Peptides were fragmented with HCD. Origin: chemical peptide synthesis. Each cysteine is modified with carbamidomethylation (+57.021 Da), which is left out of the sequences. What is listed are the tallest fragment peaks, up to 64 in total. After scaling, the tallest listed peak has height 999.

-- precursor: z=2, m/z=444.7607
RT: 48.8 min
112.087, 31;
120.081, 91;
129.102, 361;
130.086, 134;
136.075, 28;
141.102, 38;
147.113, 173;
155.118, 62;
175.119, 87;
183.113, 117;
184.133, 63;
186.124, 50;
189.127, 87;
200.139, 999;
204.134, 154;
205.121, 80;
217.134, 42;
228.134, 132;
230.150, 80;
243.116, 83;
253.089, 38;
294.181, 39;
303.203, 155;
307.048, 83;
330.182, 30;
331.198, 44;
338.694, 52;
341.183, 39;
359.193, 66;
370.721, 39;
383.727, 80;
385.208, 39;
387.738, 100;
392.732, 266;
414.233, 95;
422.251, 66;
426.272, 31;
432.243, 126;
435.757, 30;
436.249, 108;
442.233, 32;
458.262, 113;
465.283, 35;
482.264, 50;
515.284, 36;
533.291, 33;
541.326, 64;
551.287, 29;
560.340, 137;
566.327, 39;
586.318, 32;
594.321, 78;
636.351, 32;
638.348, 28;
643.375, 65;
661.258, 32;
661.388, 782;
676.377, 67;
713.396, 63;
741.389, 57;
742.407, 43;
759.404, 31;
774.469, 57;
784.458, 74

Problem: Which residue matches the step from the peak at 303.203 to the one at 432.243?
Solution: gap=129.040; residue=glutamate (E); residue mass=129.043

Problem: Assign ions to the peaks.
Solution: 147.113 y1+ +K, 204.134 y2+ +G, 303.203 y3+ +V, 432.243 y4+ +E, 560.340 y5+ +K, 661.388 y6+ +T, 331.198 y6++, 774.469 y7+ +I, 387.738 y7++, 228.134 b2+ +NI, 586.318 b5+ +TKE, 742.407 b7+ +VG, 129.102 y1-H2O+, 130.086 y1-NH3+, 186.124 y2-H2O+, 414.233 y4-H2O+, 643.375 y6-H2O+, 200.139 a2+, 435.757 precursor-H2O++, 436.249 precursor-NH3++, 230.150 internal-TK, 341.183 internal-TKE-H2O, 359.193 internal-TKE, 458.262 internal-TKEV

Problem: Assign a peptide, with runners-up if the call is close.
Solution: NITKEVGK - 99%

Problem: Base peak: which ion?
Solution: The ion a2+ accounts for m/z 200.139: the first 2 residues (NI), charge 1+, minus CO.

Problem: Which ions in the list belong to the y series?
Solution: y1, y2, y3, y4, y5, y6 and y7.

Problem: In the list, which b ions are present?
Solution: b2, b5 and b7.

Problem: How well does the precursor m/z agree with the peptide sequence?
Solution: The m/z should be 444.7611 in theory, so the error is -0.9 ppm.